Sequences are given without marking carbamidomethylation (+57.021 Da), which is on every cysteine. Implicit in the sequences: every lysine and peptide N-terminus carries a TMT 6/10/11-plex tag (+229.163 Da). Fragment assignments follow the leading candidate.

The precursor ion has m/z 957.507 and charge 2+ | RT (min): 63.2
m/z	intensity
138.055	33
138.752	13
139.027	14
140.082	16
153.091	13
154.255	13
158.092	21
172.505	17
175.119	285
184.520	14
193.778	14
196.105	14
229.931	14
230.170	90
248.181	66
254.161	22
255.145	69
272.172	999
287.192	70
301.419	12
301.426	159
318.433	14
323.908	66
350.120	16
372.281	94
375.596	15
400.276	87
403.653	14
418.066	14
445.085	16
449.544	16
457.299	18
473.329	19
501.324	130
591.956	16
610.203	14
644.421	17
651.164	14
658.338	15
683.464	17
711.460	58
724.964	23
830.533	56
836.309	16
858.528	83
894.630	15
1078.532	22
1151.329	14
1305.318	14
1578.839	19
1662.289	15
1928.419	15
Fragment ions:
ion	m/z
y1-NH3	158.092
y1	175.119
cleaved tag	230.170
y2-H2O	254.161
y2-NH3	255.145
y2	272.172
b1	287.192
a2	372.281
b2	400.276
a3	473.329
b3	501.324
a5	683.464
b5	711.460
a6	830.533
b6	858.528
b14-CH4SO	1578.839
First choice: GLTPLFHTAM[+15.9949]VGGDPR
P(correct): 90%
Elemental formula: C82[13C]4H137N22[15N]O24S
Calculated monoisotopic mass: 1913.0032 Da
Bonds covered: 7 of 15
Protein match: SH3 and multiple ankyrin repeat domains protein 1 (Shank1, D3YZU1)
Position in protein: 280-295
Organism: Mus musculus
Order not shown by the fragments: P4-L5, H7-D14

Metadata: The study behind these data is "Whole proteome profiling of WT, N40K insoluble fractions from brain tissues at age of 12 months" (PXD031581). Organism(s): Mus musculus. The proteins underwent trypsin digestion. Data were collected with HCD fragmentation on Q Exactive HF.